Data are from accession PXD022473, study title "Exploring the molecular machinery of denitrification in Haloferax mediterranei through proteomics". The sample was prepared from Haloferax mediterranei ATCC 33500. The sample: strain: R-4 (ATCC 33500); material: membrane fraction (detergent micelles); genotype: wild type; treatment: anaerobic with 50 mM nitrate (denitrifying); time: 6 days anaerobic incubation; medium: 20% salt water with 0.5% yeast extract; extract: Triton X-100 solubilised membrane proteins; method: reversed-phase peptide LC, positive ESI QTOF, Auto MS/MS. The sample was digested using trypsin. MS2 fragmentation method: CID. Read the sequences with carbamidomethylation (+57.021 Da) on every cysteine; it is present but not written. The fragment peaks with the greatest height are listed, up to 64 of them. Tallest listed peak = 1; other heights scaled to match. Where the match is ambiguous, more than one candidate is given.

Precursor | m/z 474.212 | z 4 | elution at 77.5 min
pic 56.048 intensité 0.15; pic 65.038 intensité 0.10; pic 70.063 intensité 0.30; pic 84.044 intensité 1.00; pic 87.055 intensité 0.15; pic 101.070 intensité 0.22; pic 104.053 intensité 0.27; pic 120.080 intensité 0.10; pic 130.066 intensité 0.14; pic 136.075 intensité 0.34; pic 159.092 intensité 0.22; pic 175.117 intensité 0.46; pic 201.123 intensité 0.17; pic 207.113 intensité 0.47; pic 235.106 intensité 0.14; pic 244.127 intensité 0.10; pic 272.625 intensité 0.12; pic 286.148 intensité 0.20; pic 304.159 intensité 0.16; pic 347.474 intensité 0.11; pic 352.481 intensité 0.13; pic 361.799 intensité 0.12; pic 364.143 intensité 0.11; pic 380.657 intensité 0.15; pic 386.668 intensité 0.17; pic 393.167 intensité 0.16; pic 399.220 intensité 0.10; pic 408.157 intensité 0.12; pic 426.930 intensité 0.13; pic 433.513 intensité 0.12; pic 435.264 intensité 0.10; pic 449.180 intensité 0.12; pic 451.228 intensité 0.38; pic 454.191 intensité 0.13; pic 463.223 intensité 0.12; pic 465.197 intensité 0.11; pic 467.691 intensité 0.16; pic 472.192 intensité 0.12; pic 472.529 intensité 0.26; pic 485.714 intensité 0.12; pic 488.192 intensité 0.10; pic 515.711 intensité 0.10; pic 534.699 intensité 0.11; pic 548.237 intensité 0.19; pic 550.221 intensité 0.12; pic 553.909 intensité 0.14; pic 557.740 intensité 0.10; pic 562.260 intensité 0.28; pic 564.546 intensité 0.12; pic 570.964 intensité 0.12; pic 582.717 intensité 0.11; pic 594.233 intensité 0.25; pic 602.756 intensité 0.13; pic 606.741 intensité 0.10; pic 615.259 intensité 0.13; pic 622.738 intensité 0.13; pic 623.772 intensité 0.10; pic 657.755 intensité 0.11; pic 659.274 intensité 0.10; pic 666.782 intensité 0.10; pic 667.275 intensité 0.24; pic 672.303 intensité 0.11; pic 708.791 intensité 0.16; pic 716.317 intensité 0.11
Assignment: AYEVWMNAAEQQFER plus a sodium ion in place of a proton (+21.982 Da), site not determined
Est. probability: 90%
Other possibilities: none
Taxon: Haloferax mediterranei; Measured neutral mass: 1892.819 Da
Ions assigned:
pic 56.048 intensité 0.15 "none"; pic 65.038 intensité 0.10 "none"; pic 70.063 intensité 0.30 "none"; pic 84.044 intensité 1.00 "immonium E-18"; pic 87.055 intensité 0.15 "immonium N"; pic 101.070 intensité 0.22 "immonium Q"; pic 104.053 intensité 0.27 "immonium M"; pic 120.080 intensité 0.10 "immonium F"; pic 130.066 intensité 0.14 "none"; pic 136.075 intensité 0.34 "immonium Y"; pic 159.092 intensité 0.22 "immonium W"; pic 175.117 intensité 0.46 "y1"; pic 201.123 intensité 0.17 "none"; pic 207.113 intensité 0.47 "a2"; pic 235.106 intensité 0.14 "b2"; pic 244.127 intensité 0.10 "none"; pic 272.625 intensité 0.12 "none"; pic 286.148 intensité 0.20 "y2-18"; pic 304.159 intensité 0.16 "y2"; pic 347.474 intensité 0.11 "none"; pic 352.481 intensité 0.13 "none"; pic 361.799 intensité 0.12 "none"; pic 364.143 intensité 0.11 "b3"; pic 380.657 intensité 0.15 "none"; pic 386.668 intensité 0.17 "none"; pic 393.167 intensité 0.16 "none"; pic 399.220 intensité 0.10 "none"; pic 408.157 intensité 0.12 "none"; pic 426.930 intensité 0.13 "none"; pic 433.513 intensité 0.12 "none"; pic 435.264 intensité 0.10 "none"; pic 449.180 intensité 0.12 "none"; pic 451.228 intensité 0.38 "y3"; pic 454.191 intensité 0.13 "none"; pic 463.223 intensité 0.12 "b4"; pic 465.197 intensité 0.11 "y7^2+"; pic 467.691 intensité 0.16 "none"; pic 472.192 intensité 0.12 "none"; pic 472.529 intensité 0.26 "none"; pic 485.714 intensité 0.12 "none"; pic 488.192 intensité 0.10 "none"; pic 515.711 intensité 0.10 "none"; pic 534.699 intensité 0.11 "none"; pic 548.237 intensité 0.19 "none"; pic 550.221 intensité 0.12 "none"; pic 553.909 intensité 0.14 "none"; pic 557.740 intensité 0.10 "y9^2+"; pic 562.260 intensité 0.28 "y4-17"; pic 564.546 intensité 0.12 "none"; pic 570.964 intensité 0.12 "none"; pic 582.717 intensité 0.11 "none"; pic 594.233 intensité 0.25 "none"; pic 602.756 intensité 0.13 "none"; pic 606.741 intensité 0.10 "none"; pic 615.259 intensité 0.13 "none"; pic 622.738 intensité 0.13 "none"; pic 623.772 intensité 0.10 "none"; pic 657.755 intensité 0.11 "none"; pic 659.274 intensité 0.10 "none"; pic 666.782 intensité 0.10 "none"; pic 667.275 intensité 0.24 "none"; pic 672.303 intensité 0.11 "none"; pic 708.791 intensité 0.16 "none"; pic 716.317 intensité 0.11 "y11^2+"